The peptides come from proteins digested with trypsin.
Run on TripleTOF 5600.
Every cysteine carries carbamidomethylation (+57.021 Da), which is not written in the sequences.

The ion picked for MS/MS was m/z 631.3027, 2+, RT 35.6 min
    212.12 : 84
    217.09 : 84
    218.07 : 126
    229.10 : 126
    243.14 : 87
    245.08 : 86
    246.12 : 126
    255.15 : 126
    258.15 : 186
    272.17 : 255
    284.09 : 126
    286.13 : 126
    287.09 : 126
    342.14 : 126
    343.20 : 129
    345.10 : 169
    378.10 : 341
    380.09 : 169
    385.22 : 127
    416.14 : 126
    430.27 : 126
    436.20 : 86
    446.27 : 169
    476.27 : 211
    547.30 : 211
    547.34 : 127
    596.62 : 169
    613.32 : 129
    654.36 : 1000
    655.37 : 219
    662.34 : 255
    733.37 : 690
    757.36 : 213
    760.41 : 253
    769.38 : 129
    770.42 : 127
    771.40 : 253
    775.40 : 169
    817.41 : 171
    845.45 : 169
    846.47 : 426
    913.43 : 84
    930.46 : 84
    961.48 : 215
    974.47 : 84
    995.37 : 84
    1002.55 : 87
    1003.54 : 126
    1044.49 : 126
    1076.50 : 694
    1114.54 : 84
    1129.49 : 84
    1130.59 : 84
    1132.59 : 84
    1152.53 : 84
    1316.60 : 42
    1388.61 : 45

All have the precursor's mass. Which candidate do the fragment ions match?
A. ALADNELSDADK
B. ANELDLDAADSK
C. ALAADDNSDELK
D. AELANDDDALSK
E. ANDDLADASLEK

E
Matched b and y ions per candidate: 0 for A, 2 for B, 0 for C, 0 for D and 8 for E.

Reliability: 0.99
Peaks accounted for:
mz,ion
284.09,b3-NH3
345.10,NDD internal
416.14,b4
476.27,y4
547.30,y5
662.34,y6
733.37,y7
846.47,y8
961.48,y9
1076.50,y10